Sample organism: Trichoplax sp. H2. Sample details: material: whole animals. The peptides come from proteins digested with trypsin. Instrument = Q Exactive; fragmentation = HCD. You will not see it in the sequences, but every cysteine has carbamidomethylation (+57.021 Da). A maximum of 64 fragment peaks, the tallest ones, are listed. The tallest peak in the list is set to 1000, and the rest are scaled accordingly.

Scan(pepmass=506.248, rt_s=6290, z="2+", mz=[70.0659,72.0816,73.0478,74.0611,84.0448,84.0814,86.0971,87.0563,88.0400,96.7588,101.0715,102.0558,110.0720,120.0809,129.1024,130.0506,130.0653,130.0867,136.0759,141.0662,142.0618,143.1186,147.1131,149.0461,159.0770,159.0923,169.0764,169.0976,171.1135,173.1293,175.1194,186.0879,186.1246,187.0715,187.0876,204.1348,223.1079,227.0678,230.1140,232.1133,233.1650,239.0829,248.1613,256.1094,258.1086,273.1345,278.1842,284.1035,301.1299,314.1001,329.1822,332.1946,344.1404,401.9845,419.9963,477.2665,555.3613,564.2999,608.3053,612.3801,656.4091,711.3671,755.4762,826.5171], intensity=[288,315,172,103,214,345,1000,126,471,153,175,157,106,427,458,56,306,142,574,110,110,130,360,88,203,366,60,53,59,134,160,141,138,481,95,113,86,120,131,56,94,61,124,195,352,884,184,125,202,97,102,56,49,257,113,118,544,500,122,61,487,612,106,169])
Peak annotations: 273.13 = a2 | 711.37 = y6 | 564.30 = y5 | 129.10 = y1-H2O | 120.08 = immonium F | 159.09 = immonium W | 147.11 = y1 | 84.08 = immonium K-NH3 | 84.04 = immonium Q-NH3 | 301.13 = b2 | 101.07 = immonium Q | 130.09 = y1-NH3 | 87.06 = a1 | 284.10 = b2-NH3 | 248.16 = y2 | 477.27 = y4 | 74.06 = immonium T
Leading candidate: NWFSTQTK
Confidence in the match: near certain, 99%
Modifications: none; Theoretical neutral mass: 1010.4821 Da; Explained intensity: 37%; Precursor neutral mass: 1010.481 Da; Order not shown by the fragments: N1-W2, T5-Q6